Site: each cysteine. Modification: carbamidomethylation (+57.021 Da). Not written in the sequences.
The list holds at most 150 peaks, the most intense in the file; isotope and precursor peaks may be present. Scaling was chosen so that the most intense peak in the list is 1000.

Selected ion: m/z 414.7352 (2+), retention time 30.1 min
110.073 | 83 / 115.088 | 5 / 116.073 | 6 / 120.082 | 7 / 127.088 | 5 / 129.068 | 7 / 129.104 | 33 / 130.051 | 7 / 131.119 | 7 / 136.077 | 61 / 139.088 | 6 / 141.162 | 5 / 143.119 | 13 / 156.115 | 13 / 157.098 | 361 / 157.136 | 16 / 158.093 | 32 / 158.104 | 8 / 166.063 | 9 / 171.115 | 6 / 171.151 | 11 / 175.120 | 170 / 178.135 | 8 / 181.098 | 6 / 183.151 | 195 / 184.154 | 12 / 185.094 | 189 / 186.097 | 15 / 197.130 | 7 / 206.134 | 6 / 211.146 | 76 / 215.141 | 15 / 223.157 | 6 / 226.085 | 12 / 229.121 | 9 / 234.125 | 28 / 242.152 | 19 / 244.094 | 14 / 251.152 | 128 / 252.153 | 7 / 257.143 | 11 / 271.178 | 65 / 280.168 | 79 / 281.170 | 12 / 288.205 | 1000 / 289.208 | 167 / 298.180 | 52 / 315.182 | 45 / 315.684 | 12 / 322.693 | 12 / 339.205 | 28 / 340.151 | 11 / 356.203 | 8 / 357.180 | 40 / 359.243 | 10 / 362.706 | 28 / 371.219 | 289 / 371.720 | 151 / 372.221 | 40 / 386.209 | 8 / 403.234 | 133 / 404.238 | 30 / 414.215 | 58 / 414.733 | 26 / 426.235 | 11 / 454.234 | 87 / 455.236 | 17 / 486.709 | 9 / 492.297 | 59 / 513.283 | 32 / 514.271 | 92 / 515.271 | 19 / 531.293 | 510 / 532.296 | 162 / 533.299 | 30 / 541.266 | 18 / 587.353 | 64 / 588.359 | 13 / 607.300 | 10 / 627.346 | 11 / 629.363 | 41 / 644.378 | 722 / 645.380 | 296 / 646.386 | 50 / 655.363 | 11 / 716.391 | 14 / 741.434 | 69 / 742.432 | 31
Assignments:
- 175.12: y1
- 288.21: y2
- 403.23: y3
- 531.29: y4
- 644.38: y5
- 322.69: y5^2
- 741.43: y6
- 371.22: y6^2
- 185.09: b2
- 298.18: b3
- 426.24: b4
- 541.27: b5
- 158.09: y1-NH3
- 271.18: y2-NH3
- 386.21: y3-NH3
- 513.28: y4-H2O
- 514.27: y4-NH3
- 257.14: y4-H2O^2
- 627.35: y5-NH3
- 362.71: y6-NH3^2
- 280.17: b3-H2O
- 157.10: a2
- 414.73: parent^2
- 183.15: internal-PL-CO
- 211.15: internal-PL
- 229.12: internal-DL
- 242.15: internal-LQ
- 244.09: internal-QD
- 339.21: internal-PLQ
- 357.18: internal-LQD
- 454.23: internal-PLQD
- 158.10: a2 iso1
- 184.15: internal-PL-CO iso1
- 186.10: b2 iso1
- 281.17: b3-H2O iso1
- 289.21: y2 iso1
- 371.72: y6^2 iso1
- 372.22: y6^2 iso2
- 404.24: y3 iso1
- 455.24: internal-PLQD iso1
- 515.27: y4-NH3 iso1
- 532.30: y4 iso1
- 533.30: y4 iso2
- 645.38: y5 iso1
- 646.39: y5 iso2
- 742.43: y6 iso1
Putative peptide: SPLQDLR [0.99]
Modifications: none
Elemental formula: C35H61N11O12
Error: +6.9 ppm
Bond coverage: 6 of 6
Protein's organism: Homo sapiens
Measured neutral mass: 827.456 Da
Residues the ladder does not order: none

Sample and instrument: Species sampled: Homo sapiens. Enzymatic digestion was performed using trypsin. For these spectra the fragmentation method was HCD.